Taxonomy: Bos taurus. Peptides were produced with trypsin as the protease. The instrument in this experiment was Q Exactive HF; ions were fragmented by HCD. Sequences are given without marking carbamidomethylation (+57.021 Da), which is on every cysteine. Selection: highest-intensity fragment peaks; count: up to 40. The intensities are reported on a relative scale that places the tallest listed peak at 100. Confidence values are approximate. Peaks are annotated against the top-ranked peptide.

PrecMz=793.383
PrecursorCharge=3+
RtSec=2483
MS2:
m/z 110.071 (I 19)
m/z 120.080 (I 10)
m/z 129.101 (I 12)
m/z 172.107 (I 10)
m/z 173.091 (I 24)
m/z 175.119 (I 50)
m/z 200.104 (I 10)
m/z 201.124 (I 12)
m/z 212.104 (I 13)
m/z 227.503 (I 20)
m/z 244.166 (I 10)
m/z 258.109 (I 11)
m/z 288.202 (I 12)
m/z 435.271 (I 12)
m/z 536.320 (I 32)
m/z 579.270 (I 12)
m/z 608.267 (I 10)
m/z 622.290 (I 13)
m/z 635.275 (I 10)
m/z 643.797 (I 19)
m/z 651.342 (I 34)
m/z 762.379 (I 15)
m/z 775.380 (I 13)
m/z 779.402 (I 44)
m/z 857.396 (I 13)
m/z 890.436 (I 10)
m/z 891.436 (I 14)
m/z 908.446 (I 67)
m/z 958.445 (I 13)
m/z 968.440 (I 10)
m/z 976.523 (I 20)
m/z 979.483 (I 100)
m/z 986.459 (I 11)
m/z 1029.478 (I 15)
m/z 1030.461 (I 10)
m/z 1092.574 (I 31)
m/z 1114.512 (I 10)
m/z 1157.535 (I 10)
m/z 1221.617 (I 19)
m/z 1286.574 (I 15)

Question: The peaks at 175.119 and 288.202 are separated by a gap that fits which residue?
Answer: Peak-to-peak difference 113.083; matches leucine or isoleucine (L/I), residue mass 113.084.

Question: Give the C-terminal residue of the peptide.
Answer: R, that is, arginine.

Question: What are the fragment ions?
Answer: 175.119 [y1], 288.202 [y2], 435.271 [y3], 536.320 [y4], 651.342 [y5], 779.402 [y6], 908.446 [y7], 979.483 [y8], 1092.574 [y9], 1221.617 [y10], 173.091 [b2], 857.396 [b8], 958.445 [b9], 1029.478 [b10], 1157.535 [b11], 579.270 [b11++], 1286.574 [b12], 643.797 [b12++], 762.379 [y6-NH3], 890.436 [y7-H2O], 891.436 [y7-NH3], 212.104 [b3-H2O], 635.275 [b12-NH3++], 172.107 [internal-AQ-CO], 200.104 [internal-AQ], 258.109 [internal-QE], 110.071 [imm H], 120.080 [imm F]

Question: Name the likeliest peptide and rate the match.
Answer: ATGR(cit)GEHFTAQELAEQDTFLR, probable

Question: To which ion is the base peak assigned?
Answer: Peak at m/z 979.483, assigned y8: the last 8 residues (AEQDTFLR), charge 1+.